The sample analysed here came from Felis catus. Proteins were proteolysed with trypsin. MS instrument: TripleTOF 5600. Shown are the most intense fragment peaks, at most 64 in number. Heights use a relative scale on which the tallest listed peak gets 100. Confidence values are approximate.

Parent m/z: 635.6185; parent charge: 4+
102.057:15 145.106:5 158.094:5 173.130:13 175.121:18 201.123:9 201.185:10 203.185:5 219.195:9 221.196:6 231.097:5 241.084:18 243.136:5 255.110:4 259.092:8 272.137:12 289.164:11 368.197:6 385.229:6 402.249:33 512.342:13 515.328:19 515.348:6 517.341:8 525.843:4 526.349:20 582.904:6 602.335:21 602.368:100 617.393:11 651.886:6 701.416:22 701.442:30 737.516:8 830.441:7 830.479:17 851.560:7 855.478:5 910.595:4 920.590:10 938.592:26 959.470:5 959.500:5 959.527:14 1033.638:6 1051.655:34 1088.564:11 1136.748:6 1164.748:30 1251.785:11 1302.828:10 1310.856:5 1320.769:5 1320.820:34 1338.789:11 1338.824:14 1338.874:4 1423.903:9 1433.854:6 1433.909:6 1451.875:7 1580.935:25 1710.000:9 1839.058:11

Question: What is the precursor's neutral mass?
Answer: The calculation (m/z − 1.00728) × 4 returns 2538.445 Da.

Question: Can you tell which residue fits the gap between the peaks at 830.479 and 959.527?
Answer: The two peaks differ by 129.048; this matches glutamate (E), residue mass 129.043.

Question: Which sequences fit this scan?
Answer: (itraq8)-K(itraq8)NSLISSLEEEVSILNR (0.99)

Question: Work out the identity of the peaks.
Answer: 102.057 is imm(E), 158.094 is y_1-NH3, 173.130 is internal SL-CO, 175.121 is y_1, 201.123 is internal SL, 231.097 is internal EE-CO, 241.084 is internal EE-H2O, 243.136 is internal LE, 259.092 is internal EE, 272.137 is y_2-NH3, 289.164 is y_2, 402.249 is y_3, 515.328 is y_4, 517.341 is b_4-H2O++, 526.349 is b_4++, 602.368 is y_5, 617.393 is b_6-H2O++, 701.442 is y_6, 737.516 is b_1, 830.479 is y_7, 851.560 is b_2, 910.595 is a_3, 920.590 is b_3-H2O, 938.592 is b_3, 959.527 is y_8, 1051.655 is b_4, 1088.564 is y_9, 1164.748 is b_5, 1251.785 is b_6, 1320.820 is b_7-H2O, 1338.824 is b_7, 1433.909 is b_8-H2O, 1451.875 is b_8, 1580.935 is b_9, 1710.000 is b_10, 1839.058 is b_11

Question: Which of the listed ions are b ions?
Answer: b1, b2, b3, b4, b5, b6, b7, b8, b9, b10 and b11.